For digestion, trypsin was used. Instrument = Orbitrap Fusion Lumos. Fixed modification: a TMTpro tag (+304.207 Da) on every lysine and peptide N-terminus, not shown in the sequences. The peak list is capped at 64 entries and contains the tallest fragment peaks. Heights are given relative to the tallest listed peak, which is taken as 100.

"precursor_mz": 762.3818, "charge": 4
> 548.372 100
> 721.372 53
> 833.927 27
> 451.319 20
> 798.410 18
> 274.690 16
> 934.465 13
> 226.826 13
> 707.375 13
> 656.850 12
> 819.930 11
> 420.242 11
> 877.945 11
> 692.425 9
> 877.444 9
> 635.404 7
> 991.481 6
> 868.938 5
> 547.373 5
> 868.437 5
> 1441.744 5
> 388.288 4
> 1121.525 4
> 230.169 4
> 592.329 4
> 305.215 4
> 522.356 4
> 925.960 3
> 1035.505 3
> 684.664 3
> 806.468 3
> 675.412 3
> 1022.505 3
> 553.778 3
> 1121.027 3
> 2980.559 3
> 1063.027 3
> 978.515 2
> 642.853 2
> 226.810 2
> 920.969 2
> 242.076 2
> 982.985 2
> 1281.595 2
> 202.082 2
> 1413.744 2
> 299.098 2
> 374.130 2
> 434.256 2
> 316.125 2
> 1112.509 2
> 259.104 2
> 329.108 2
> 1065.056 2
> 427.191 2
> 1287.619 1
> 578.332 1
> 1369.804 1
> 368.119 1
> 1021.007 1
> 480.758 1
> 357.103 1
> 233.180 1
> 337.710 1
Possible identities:
1. DVRPPAGWEEPGASNNSGDNGSPK (firm, 99%)
Chemical formula: C117[13C]14H202N34[15N]4O45
Monoisotopic mass: 3045.5037 Da
Error: -1.8 ppm
Bonds covered: 16 of 23
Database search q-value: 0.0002
Interpreted peaks: 548.372: y2; 721.372: b10 2+; 833.927: b13 2+; 451.319: y1; 798.410: b12 2+; 274.690: y2 2+; 934.465: b15 2+; 656.850: b9 2+; 420.242: b1; 877.945: b14 2+ M+1; 692.425: y4; 877.444: b14 2+; 635.404: y3; 991.481: b16 2+; 868.938: b14-NH3 2+; 868.437: b14-H2O 2+; 1441.744: b10; 1121.525: b19 2+ M+1; 592.329: b8 2+; 305.215: intact tag; 925.960: b15-NH3 2+; 806.468: y5; 675.412: b3; 1121.027: b19 2+; 978.515: y7; 202.082: internal SN; 1413.744: a10; 374.130: internal NSGD; 316.125: internal SNN; 1112.509: b19-NH3 2+; 259.104: internal NSG; 427.191: internal PGASN; 480.758: y7-H2O 2+; 337.710: y4-H2O 2+